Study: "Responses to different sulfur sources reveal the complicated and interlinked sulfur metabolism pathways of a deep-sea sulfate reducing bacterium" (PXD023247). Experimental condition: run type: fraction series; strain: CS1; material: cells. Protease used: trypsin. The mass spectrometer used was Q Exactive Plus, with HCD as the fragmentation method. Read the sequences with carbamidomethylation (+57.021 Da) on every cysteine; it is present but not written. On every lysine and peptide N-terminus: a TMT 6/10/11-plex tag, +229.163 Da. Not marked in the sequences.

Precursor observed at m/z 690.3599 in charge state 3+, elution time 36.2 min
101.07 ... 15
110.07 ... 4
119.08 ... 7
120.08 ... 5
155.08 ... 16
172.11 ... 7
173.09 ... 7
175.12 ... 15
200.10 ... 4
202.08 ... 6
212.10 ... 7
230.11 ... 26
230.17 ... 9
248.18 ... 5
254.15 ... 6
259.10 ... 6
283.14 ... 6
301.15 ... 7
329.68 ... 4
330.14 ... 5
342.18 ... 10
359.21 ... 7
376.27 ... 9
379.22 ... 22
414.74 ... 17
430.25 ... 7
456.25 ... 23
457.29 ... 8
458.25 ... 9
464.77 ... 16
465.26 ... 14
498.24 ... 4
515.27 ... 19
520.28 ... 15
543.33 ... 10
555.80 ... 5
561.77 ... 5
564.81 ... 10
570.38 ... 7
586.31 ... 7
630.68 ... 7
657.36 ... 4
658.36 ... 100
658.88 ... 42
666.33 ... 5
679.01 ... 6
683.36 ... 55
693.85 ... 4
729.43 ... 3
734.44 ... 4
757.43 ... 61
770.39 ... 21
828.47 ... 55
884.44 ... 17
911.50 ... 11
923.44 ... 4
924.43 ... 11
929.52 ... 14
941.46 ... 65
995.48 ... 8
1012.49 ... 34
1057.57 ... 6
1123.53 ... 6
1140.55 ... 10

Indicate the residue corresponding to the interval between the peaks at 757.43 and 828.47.
Gap 71.04: alanine (A), residue mass 71.04.

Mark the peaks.
175.12 [y1], 458.25 [y3], 515.27 [y4], 586.31 [y5], 683.36 [y6], 342.18 [y6²⁺], 770.39 [y7], 884.44 [y8], 941.46 [y9], 1012.49 [y10], 1140.55 [y11], 359.21 [b1], 430.25 [b2], 543.33 [b3], 658.36 [b4], 757.43 [b5], 828.47 [b6], 929.52 [b7], 1057.57 [b8], 498.24 [y4-NH3], 666.33 [y6-NH3], 923.44 [y9-H2O], 924.43 [y9-NH3], 995.48 [y10-NH3], 1123.53 [y11-NH3], 561.77 [y11-H2O²⁺], 911.50 [b7-H2O], 729.43 [a5], 155.08 [int(GP)], 172.11 [int(QA-CO)], 173.09 [int(AT)], 200.10 [int(QA)], 202.08 [int(NS)], 212.10 [int(TQ-H2O)], 230.11 [int(TQ)], 259.10 [int(GNS)], 283.14 [int(ATQ-H2O)], 301.15 [int(ATQ)], 330.14 [int(AGNS)], 101.07 [immonium Q], 230.17 [intact tag]

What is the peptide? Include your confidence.
EALDVATQAGNSPAGPWR
Est. probability: 0.99

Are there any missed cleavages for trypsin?
Count: 0.